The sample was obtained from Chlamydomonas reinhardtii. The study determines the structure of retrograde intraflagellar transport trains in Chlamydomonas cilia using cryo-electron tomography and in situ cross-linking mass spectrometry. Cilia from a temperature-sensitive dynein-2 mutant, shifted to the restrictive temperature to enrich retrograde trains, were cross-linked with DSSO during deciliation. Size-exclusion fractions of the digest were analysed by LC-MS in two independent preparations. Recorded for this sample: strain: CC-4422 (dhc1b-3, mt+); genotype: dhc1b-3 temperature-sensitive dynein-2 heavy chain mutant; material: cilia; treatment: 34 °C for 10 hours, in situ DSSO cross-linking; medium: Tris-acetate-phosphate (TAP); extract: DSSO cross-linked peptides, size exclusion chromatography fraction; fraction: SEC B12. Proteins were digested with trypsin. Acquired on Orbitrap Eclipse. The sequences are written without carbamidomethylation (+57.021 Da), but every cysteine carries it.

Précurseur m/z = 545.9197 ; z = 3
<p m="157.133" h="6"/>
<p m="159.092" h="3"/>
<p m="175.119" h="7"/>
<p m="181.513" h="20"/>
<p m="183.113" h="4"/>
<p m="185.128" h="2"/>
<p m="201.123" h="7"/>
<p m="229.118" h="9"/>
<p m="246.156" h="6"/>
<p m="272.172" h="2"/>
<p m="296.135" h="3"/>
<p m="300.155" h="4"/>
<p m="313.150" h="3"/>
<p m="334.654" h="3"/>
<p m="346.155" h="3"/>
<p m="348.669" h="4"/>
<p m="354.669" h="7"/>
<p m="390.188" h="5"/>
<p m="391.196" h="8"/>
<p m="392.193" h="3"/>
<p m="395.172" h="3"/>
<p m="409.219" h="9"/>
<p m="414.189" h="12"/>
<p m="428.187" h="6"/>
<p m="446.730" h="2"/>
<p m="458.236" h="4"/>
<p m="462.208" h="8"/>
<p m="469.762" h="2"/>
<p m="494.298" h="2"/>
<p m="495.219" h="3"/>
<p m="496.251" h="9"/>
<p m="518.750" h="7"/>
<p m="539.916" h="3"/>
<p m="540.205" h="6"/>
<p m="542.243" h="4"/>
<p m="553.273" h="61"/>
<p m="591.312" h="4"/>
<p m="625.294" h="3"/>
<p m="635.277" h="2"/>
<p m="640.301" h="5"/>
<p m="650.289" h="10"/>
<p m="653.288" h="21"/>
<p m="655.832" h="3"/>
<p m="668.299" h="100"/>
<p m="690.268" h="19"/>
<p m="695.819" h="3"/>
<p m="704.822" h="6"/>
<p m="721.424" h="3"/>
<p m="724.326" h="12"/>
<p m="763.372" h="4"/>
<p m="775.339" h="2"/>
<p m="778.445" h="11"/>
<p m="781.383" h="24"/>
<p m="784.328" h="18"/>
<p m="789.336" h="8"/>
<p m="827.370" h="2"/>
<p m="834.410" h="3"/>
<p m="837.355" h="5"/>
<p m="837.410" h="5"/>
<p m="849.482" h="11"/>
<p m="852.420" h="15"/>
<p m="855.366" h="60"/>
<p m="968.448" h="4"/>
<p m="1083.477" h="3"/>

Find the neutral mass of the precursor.
1634.737 Da, which is the difference m/z − 1.00728 multiplied by 3.

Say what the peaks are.
175.119 (y1 +R); 246.156 (y2 +A); 409.219 (y3 +Y); 496.251 (y4 +S); 553.273 (y5 +G); 668.299 (y6 +D); 334.654 (y6 2+); 781.383 (y7 +L); 391.196 (y7 2+); 852.420 (y8 +A); 296.135 (b3 +GTH); 540.205 (b5 +DE); 653.288 (b6 +L); 784.328 (b7 +M); 855.366 (b8 +A); 428.187 (b8 2+); 968.448 (b9 +L); 1083.477 (b10 +D); 542.243 (b10 2+); 392.193 (y3-NH3); 650.289 (y6-H2O); 763.372 (y7-H2O); 834.410 (y8-H2O); 635.277 (b6-H2O); 837.355 (b8-H2O); 625.294 (a6); 827.370 (a8); 539.916 (parent-H2O 3+); 157.133 (int. AL-CO); 185.128 (int. AL); 201.123 (int. LD-CO); 229.118 (int. LD); 300.155 (int. ALD); 495.219 (int. HDEL)

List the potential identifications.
{"GTHDELMALDGSYAR": 0.99}